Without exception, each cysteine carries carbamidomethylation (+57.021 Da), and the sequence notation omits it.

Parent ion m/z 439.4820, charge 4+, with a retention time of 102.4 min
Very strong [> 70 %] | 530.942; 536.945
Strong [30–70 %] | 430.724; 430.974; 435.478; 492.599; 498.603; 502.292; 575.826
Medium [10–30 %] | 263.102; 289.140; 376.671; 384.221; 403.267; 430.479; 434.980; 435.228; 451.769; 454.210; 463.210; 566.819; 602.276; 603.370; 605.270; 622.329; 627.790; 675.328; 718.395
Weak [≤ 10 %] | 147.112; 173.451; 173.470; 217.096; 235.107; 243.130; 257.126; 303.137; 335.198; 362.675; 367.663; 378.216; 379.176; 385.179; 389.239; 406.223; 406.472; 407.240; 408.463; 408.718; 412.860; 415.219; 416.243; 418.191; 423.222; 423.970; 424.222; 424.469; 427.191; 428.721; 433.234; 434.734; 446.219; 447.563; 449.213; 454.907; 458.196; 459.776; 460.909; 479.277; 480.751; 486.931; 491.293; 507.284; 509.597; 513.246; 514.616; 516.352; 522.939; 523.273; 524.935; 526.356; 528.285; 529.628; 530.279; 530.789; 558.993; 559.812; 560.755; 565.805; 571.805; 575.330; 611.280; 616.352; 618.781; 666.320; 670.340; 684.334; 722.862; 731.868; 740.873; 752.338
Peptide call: DREGFFTN[Deamidated]GLTLGAKK
Match confidence: tentative
Fragment annotation: 147.11 (y1); 303.14 (b5++); 335.20 (y10+++); 367.66 (b6-H2O++); 376.67 (b6++); 384.22 (y11+++); 403.27 (y4); 418.19 (b7-H2O++); 427.19 (b7++); 434.98 (p-H2O++++); 435.23 (p-NH3++++); 435.48 (p-NH3++++ isotope); 451.77 (y9++); 458.20 (b4); 502.29 (y10++); 516.35 (y5); 536.95 (b15+++); 560.76 (b10-H2O++); 566.82 (y11-H2O++); 575.83 (y11++); 605.27 (b5); 611.28 (b11-H2O++); 752.34 (b6)

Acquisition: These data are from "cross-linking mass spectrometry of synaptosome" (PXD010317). The sample was sourced from Mus musculus. Conditions of this sample: run type: fraction series; strain: C57BL/6; material: hippocampus; extract: synaptosome fraction; treatment: DSSO cross-linking; fraction: SCX fraction 18. Digestion protease: trypsin. The fragmentation method was CID, and the measurements were made on LTQ Orbitrap Elite.